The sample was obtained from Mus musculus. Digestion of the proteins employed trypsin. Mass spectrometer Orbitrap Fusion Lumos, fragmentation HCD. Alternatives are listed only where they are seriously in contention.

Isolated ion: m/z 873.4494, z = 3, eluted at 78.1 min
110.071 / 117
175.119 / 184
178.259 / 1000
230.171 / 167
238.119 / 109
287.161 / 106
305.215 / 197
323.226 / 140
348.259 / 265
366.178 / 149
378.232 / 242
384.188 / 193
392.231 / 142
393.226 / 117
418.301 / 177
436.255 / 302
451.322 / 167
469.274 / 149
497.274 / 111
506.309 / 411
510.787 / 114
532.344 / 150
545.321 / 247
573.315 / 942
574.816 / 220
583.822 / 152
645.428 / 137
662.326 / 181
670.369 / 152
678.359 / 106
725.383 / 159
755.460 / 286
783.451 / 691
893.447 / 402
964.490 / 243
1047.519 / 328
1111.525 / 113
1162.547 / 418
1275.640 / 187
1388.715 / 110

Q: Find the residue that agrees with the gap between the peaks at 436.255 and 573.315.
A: A residue mass of 137.059, that of histidine (H), matches the observed gap of 137.060.

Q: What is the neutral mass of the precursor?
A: (m/z − 1.00728) × 3 = 2617.326 Da.

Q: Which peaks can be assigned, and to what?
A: b2 573.32, b4 783.45, y12-CH4SO 1162.55, y4 506.31, y9 893.45, y11-CH4SO 1047.52, b1 436.26, a4 755.46, a2 545.32, y10 964.49, b8-H2O^2 574.82, whole tag 305.22, internal-PGTQ 384.19, y13-CH4SO 1275.64, y1 175.12, b8^2 583.82, b3 670.37, b4^2 392.23, imm H 110.07, y3 393.23, b7-H2O^2 510.79, y11 1111.53, internal-PGTQL 497.27, y14-CH4SO 1388.72, y6 678.36, b2^2 287.16

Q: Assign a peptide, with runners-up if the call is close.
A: (tmtpro)-MHPLPGTQLLDM(ox)AGGTGDIAFR (very strong)

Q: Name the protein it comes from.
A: 2-methoxy-6-polyprenyl-1,4-benzoquinol methylase, mitochondrial (Coq5, Q9CXI0), residues 102 to 123.

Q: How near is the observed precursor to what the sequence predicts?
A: Error in ppm: -2.0 (calculated m/z 873.4512).

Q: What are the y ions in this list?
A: y1, y3, y4, y6, y9, y10 and y11.

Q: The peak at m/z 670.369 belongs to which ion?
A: You are looking at b3 at m/z 670.369, which corresponds to the first 3 residues (MHP), charge 1+.